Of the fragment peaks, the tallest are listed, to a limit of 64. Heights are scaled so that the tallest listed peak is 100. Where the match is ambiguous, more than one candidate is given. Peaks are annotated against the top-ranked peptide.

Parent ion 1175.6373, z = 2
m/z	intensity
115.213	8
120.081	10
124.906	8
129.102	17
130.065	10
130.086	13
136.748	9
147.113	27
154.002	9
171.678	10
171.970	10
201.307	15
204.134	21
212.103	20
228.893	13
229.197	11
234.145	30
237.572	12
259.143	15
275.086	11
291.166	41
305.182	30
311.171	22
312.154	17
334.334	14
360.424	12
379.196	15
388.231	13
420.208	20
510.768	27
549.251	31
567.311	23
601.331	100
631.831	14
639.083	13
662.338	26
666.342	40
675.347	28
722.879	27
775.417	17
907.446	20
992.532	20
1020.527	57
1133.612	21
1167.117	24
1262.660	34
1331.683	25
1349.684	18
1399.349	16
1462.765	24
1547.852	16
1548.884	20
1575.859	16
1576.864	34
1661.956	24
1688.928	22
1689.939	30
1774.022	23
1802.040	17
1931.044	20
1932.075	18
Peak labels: y1-H2O = 129.102 | y1-NH3 = 130.086 | y1 = 147.113 | y2 = 234.145 | y3 = 305.182 | y4 = 420.208 | y5 = 549.251 | b10++ = 567.311 | b11++ = 631.831 | y6 = 662.338 | b12-H2O++ = 666.342 | b12++ = 675.347 | b13-H2O++ = 722.879 | y7 = 775.417 | b8 = 907.446 | a9 = 992.532 | b9 = 1020.527 | b10 = 1133.612 | precursor-NH3++ = 1167.117 | b11 = 1262.660 | b12-H2O = 1331.683 | b12 = 1349.684 | b13 = 1462.765 | a14 = 1547.852 | b14 = 1575.859 | b15 = 1688.928 | b15 isotope = 1689.939 | a16 = 1774.022 | b16 = 1802.040 | b17 = 1931.044
Leading candidate: RLYNMTAGIIESLLLIEDASK
ID confidence: 50%
Lower-ranked matches: RLYNMTAGIIESLLLLEDASK - 50%
Leucine and isoleucine cannot be told apart here.
Observed mass: 2349.260 Da

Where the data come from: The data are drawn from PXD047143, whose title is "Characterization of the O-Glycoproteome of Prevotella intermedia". Organism: Prevotella intermedia ATCC 25611 = DSM 20706. Sample details: strain: ATCC 25611. Enzyme used for proteolysis: trypsin. For these measurements the instrument was Orbitrap Fusion Lumos.